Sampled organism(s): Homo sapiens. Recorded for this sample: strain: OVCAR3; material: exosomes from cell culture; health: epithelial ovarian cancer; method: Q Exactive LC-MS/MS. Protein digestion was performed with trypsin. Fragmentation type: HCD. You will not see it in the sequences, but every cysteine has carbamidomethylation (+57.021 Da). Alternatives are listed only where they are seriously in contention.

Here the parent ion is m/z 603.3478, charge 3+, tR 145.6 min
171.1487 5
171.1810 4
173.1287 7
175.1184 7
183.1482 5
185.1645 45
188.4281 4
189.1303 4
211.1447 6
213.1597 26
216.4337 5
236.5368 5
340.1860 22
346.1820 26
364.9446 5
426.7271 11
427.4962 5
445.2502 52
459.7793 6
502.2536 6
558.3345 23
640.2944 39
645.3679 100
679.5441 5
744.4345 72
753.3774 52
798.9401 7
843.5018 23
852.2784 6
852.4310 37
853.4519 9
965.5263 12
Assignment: IVPLENGEIVVSLVNGR (very strong)
Mods: none
Monoisotopic mass: 1807.0203 Da
Intensity explained: 71%
Bond coverage: 8 of 16
Species: Homo sapiens
Residues the ladder does not order: I1-V2, P3-I9, N15-G16
Peak identities: 645.37: y(6), 744.43: y(7), 445.25: y(4), 185.16: a(2), 640.29: internal PLENGE, 213.16: b(2), 346.18: y(3), 558.33: y(5), 843.50: y(8), 340.19: internal PLE, 965.53: b(9), 175.12: y(1), 211.14: internal PL, 183.15: internal PL-CO